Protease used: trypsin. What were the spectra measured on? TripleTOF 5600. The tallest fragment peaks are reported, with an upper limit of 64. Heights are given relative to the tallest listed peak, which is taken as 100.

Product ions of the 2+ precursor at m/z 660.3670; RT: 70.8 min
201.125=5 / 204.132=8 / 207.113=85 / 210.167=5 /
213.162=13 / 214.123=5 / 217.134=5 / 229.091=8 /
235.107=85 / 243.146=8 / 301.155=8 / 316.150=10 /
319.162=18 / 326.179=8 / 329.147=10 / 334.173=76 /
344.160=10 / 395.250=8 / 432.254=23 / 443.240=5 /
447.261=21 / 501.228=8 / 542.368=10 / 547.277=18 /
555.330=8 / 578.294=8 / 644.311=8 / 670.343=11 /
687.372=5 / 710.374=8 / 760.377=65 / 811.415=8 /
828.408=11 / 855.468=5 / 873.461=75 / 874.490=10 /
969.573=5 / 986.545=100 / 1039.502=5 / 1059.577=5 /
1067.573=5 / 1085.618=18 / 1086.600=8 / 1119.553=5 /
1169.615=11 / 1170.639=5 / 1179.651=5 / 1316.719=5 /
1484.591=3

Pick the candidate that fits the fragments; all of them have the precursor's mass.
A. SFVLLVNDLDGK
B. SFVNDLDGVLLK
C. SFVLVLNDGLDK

Option A. Matched b and y ions by option: 10 for A, 4 for B and 7 for C.

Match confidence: very strong
Fragment matches: y(2) 204.132; a(2) 207.113; b(2) 235.107; y(3)-H2O 301.155; y(3) 319.162; internal VND 329.147; b(3) 334.173; b(4) 447.261; y(5) 547.277; y(7) 760.377; y(8)-H2O 855.468; y(8) 873.461; y(9) 986.545; y(10) 1085.618